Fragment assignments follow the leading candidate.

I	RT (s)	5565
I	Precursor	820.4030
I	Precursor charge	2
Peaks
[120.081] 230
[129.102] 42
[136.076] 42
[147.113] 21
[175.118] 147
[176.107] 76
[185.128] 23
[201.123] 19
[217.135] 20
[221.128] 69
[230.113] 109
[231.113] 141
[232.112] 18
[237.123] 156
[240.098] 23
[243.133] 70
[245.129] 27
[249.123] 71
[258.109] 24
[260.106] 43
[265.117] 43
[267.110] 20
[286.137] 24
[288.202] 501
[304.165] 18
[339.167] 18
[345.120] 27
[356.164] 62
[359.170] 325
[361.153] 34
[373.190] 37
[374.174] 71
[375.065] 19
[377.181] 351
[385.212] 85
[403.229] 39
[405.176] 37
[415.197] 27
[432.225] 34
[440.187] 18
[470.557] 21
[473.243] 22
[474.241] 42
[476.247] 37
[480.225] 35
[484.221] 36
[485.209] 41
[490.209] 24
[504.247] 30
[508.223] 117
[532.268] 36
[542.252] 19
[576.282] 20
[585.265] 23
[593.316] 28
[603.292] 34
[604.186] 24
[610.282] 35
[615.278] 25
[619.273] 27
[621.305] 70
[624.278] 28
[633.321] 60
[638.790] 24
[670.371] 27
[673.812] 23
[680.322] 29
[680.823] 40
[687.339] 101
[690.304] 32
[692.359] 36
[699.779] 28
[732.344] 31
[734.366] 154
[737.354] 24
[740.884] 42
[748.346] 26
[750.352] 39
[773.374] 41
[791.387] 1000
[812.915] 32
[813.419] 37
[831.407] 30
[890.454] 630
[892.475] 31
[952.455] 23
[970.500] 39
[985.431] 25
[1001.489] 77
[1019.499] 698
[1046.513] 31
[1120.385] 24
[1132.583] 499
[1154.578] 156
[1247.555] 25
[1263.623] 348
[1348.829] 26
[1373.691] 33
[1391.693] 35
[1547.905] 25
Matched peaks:
| m/z | ion |
|---|---|
| 120.081 | immonium F |
| 175.118 | y1 |
| 217.135 | int ML-CO |
| 221.128 | a2 |
| 230.113 | int TQ |
| 231.113 | b2-H2O |
| 232.112 | int QM-CO |
| 243.133 | int LE |
| 245.129 | int ML |
| 249.123 | b2 |
| 260.106 | int QM |
| 286.137 | int EVG |
| 288.202 | y2 |
| 356.164 | int MLE-H2O |
| 359.170 | b3-H2O |
| 361.153 | int TQM |
| 373.190 | int QML |
| 374.174 | int MLE |
| 377.181 | b3 |
| 403.229 | y3 |
| 473.243 | int MLEV |
| 474.241 | int TQML |
| 480.225 | a4 |
| 490.209 | b4-H2O |
| 508.223 | b4 |
| 532.268 | y4 |
| 603.292 | b5-H2O |
| 621.305 | b5 |
| 633.321 | y5 |
| 687.339 | y12-H2O++ |
| 732.344 | b6-H2O |
| 734.366 | y6 |
| 750.352 | b6 |
| 773.374 | y7-H2O |
| 791.387 | y7 |
| 831.407 | b7-H2O |
| 890.454 | y8 |
| 1001.489 | y9-H2O |
| 1019.499 | y9 |
| 1132.583 | y10 |
| 1263.623 | y11 |
Suggested sequence: FTQMLEVGTTEDLR (near certain, 99%)
Monoisotopic mass: 1638.7923 Da | Error: -0.5 ppm | Matched intensity: 76% | Bond coverage: 12 of 13 | Precursor neutral mass: 1638.791 Da | Stretches of unproven order: F1-T2

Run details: Source species: Homo sapiens. The sample: strain: K562; treatment: none (nuclear proteome); extract: nuclear extract, FASP digest; method: label-free, SAX fractionation; fraction: SAX pH 4. Fragmentation was carried out by HCD.